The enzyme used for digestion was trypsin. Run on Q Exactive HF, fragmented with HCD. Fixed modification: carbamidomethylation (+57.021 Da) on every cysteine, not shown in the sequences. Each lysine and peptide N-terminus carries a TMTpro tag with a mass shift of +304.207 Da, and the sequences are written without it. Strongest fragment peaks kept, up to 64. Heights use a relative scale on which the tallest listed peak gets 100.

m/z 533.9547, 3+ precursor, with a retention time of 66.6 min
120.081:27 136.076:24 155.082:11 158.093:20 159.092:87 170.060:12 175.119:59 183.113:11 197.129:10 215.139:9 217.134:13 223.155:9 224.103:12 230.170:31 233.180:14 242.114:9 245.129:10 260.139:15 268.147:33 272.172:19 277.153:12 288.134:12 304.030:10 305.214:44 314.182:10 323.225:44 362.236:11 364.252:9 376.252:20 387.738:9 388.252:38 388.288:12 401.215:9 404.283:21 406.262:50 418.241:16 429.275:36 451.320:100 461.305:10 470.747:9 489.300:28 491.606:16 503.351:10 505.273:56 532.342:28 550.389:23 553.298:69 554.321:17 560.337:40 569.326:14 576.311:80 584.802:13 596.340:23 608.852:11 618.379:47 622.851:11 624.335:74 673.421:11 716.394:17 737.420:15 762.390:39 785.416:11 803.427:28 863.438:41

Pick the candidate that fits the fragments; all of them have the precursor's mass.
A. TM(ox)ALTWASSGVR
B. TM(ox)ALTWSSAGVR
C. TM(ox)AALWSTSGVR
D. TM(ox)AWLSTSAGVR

A

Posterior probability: 99%
Fragment annotation: y_1 = 175.119 | y_4 = 418.241 | y_5 = 505.273 | y_6 = 576.311 | y_7 = 762.390 | y_8 = 863.438 | b_1 = 406.262 | b_2 = 553.298 | b_3 = 624.335 | b_4 = 737.420 | y_1-NH3 = 158.093 | y_3-NH3 = 314.182 | y_4-NH3 = 401.215 | b_2-CH4SO = 489.300 | b_3-CH4SO = 560.337 | b_4-CH4SO = 673.421 | a_3 = 596.340 | imm. W = 159.092 | intact tag = 305.214